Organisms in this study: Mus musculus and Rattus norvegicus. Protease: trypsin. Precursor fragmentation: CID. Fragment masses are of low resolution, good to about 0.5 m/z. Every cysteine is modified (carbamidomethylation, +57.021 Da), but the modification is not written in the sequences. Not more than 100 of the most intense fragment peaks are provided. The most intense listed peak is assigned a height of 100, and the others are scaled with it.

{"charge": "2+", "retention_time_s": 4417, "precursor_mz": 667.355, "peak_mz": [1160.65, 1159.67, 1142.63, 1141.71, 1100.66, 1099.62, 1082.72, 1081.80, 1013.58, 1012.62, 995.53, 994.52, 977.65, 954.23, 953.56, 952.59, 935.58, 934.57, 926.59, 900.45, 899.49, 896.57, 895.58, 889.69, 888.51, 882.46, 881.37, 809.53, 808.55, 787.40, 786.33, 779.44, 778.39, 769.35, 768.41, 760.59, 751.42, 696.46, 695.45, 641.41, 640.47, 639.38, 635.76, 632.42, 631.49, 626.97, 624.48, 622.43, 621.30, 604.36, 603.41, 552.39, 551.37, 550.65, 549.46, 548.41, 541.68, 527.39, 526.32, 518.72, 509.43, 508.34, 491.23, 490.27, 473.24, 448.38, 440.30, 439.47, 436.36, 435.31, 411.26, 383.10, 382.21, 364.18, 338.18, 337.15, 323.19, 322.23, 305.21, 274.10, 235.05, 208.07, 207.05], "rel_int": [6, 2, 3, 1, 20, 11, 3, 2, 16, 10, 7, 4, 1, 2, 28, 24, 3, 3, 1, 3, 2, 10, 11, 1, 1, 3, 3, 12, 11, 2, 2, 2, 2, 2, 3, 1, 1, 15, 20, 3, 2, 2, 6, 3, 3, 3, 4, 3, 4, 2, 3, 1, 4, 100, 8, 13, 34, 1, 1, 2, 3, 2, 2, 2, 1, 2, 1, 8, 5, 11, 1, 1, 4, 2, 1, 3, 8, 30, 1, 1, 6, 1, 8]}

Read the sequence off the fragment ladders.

The precursor is at m/z 667.355, its charge is 2+, and its neutral mass is 1332.695 Da.

The y ions, taken from the C-terminus, build up from water plus a proton (19.018):
y2 322.23: +303.21 = a gap (could be F + R, or M(+15.99) + R, in either order)
y3 435.31: +113.08 = L/I
y4 548.41: +113.10 = L/I
y5 695.45: +147.04 = perhaps F, or M(+15.99)
y6 808.55: +113.10 = L/I
y7 895.58: +87.03 = S
y8 952.59: +57.01 = G
y9 1099.62: +147.03 = F
Gap between the last y ion and the whole peptide (MH+): 234.08 = a gap (could be A + Y, or F + S, or H + P, or M(+15.99) + S, in either order)

With a proton (1.007) as the starting point, the b ladder from the N-terminus reads:
b2 235.05: +234.04 = a gap (could be A + Y, or F + S, or H + P, or M(+15.99) + S, in either order)
b3 382.21: +147.16 = F
b5 526.32: +144.11 = a gap (could be G + S, in either order)
b6 639.38: +113.06 = L/I
b7 786.33: +146.95 = perhaps F, or M(+15.99)
b8 899.49: +113.16 = L/I
b9 1012.62: +113.13 = L/I
b10 1159.67: +147.05 = F
From the final b ion to the whole peptide (MH+ minus water): 156.02 = R

These singly charged ions give only part of the sequence: <234.04>FGSL<146.95>LLFR. L stands for leucine or isoleucine, which have the same mass.

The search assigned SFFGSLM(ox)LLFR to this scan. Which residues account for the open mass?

SF weighs 234.100, for the gap of 234.04.
M(ox) weighs 147.035, for the gap of 146.95.
The peptide's calculated mass is 1332.690 Da.

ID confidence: very high, 99%
Ion assignments: b2 (235.05) | y2 (322.23) | b3 (382.21) | y3 (435.31) | y7(2+) (448.38) | b5-18 (508.34) | b5 (526.32) | y9-18(2+) (541.68) | y4 (548.41) | y9(2+) (550.65) | b6-18 (621.30) | b6 (639.38) | y5 (695.45) | b7-18 (768.41) | b7 (786.33) | y6 (808.55) | y7 (895.58) | b8 (899.49) | y8-18 (934.57) | y8-17 (935.58) | y8 (952.59) | b9-18 (994.52) | b9 (1012.62) | y9-17 (1082.72) | y9 (1099.62) | b10 (1159.67)